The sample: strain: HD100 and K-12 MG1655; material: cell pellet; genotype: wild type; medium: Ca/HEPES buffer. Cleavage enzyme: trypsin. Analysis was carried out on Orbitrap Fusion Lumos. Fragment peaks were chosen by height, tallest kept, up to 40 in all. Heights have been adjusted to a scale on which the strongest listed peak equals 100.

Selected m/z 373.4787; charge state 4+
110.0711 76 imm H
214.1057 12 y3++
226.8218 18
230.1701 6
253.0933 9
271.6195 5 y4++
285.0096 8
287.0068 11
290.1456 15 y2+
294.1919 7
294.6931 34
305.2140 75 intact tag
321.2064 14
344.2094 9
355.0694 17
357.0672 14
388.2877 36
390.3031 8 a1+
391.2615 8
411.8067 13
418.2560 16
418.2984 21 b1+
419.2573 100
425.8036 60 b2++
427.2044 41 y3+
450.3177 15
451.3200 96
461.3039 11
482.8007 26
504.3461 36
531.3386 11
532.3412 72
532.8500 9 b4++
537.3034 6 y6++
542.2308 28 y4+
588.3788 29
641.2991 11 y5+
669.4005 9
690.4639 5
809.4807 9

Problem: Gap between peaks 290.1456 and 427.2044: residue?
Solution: The spacing comes out at 137.0588. That corresponds to histidine (H), residue mass 137.0589.

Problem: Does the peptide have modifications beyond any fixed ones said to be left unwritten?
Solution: Yes, this peptide carries a TMTpro tag on the N-terminus and a TMTpro tag on K2.

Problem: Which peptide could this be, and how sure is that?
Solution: (tmtpro)-LK(tmtpro)VDHDR, 99%

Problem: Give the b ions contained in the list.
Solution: b1, b2 and b4.

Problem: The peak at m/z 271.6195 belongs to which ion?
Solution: Ion y4++ is the peak at m/z 271.6195: the last 4 residues (DHDR), charge 2+.